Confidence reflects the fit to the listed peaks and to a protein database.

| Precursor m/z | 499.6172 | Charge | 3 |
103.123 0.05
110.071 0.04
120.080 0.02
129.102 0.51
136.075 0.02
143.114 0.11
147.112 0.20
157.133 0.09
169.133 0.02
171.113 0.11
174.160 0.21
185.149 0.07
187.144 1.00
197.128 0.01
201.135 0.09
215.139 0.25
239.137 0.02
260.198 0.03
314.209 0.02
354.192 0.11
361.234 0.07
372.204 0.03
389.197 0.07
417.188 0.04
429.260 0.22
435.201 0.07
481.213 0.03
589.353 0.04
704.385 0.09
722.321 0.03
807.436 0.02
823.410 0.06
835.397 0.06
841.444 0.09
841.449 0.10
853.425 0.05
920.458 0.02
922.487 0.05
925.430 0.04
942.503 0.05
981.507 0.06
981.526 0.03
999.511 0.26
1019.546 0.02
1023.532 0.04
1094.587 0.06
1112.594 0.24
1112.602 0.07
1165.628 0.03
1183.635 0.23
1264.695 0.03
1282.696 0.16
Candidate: TLVAIGTHDLDTIK
Reliability: very strong, 99%
Other possibilities: none found
Elemental formula: C66H113N17O22
Theoretical neutral mass: 1495.8246 Da
Precursor error: +3.4 ppm
Stretches of unproven order: T1-L2, L10-T12
Identified fragments: Imm-H 110.071 | y(1)-H2O 129.102 | y(1) 147.112 | int(VA) 171.113 | a(2) 187.144 | b(2)-H2O 197.128 | b(2) 215.139 | y(2) 260.198 | b(3) 314.209 | y(5) 589.353 | y(6) 704.385 | y(7) 841.444 | y(8) 942.503 | y(9)-H2O 981.507 | y(9) 999.511 | y(10)-H2O 1094.587 | y(10) 1112.594 | y(11)-H2O 1165.628 | y(11) 1183.635 | y(12)-H2O 1264.695 | y(12) 1282.696

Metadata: The protein sample was treated with trypsin for digestion.